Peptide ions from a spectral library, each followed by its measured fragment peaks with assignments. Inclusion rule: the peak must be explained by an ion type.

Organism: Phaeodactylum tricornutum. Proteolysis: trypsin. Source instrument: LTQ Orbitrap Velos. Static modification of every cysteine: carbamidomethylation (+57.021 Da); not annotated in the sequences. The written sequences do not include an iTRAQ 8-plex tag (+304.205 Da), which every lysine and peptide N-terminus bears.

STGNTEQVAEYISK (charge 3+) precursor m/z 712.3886
<peaks>
(101.071 m/z, 14) = imm(Q)
(102.055 m/z, 12) = imm(E)
(136.076 m/z, 37) = imm(Y)
(171.113 m/z, 5) = internal VA
(201.087 m/z, 14) = internal AE
(228.134 m/z, 5) = internal QV
(240.098 m/z, 6) = internal EQ-H2O
(258.109 m/z, 7) = internal EQ
(265.118 m/z, 4) = internal EY-CO
(293.113 m/z, 4) = internal EY
(300.154 m/z, 5) = internal VAE
(305.211 m/z, 11) = tag ion
(364.150 m/z, 5) = internal AEY
(392.242 m/z, 7) = b1
(451.315 m/z, 43) = y1
(493.292 m/z, 4) = b2
(538.348 m/z, 100) = y2
(550.317 m/z, 5) = b3
(651.431 m/z, 45) = y3
(664.353 m/z, 18) = b4
(747.390 m/z, 8) = b5-H2O
(765.401 m/z, 19) = b5
(814.495 m/z, 29) = y4
(894.445 m/z, 41) = b6
(943.536 m/z, 19) = y5
(1014.575 m/z, 23) = y6
(1022.502 m/z, 61) = b7
(1121.572 m/z, 20) = b8
(1192.615 m/z, 9) = b9
(1321.650 m/z, 18) = b10
(1484.698 m/z, 4) = b11
</peaks>
Probability correct: 99%